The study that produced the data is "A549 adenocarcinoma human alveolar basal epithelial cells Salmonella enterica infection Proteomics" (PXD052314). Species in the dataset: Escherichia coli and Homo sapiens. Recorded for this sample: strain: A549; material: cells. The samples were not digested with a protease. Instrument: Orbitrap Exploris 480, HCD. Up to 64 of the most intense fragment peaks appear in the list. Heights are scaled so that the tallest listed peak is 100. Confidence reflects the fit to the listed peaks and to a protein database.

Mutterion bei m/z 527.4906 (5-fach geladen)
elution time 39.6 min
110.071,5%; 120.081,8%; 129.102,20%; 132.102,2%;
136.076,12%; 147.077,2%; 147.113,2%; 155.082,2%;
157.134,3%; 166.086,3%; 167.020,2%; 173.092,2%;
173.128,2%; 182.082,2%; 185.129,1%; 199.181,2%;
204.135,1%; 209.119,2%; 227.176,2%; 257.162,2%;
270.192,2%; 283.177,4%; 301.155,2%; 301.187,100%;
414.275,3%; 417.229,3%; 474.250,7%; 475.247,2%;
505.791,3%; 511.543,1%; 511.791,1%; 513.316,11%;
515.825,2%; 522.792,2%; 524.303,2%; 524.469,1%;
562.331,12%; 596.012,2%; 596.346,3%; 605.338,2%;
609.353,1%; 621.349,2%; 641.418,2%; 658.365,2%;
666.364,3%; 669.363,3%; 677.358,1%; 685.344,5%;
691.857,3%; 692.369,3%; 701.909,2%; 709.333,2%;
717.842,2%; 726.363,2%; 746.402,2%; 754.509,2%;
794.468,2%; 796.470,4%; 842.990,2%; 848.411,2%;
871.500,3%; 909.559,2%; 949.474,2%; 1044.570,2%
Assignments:
513.316  y4
257.162  y4++
641.418  y5 +K
515.825  y8++ +LYL
701.909  y11++ +KED
794.468  y13++ +GK
842.990  y14++ +P
562.331  y14+++
596.012  y15+++ +T
270.192  b2 +RI
417.229  b3 +M[+15.9949]
209.119  b3++
474.250  b4 +G
685.344  b6 +PN
848.411  b7 +Y
621.349  b6-CH4SO
283.177  internal PGK
136.076  Imm-Y
596.346  y15+++ isotope
Proposed peptides:
* RIM[+15.9949]GPNYTPGKKEDLYLKPIQR, probability 0.99
Molecular formula: C118H193N33O33S
Calculated monoisotopic mass: 2632.4159 Da
Matched intensity: 26%
Bond coverage: 11 of 21
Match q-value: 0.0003
Protein match: Elongation factor 2 (EEF2, P13639)
Position in protein: 428-449
Species: Homo sapiens
Stretches of unproven order: R1-I2, P5-N6, G10-K11, K12-D14, L15-L17, P19-R22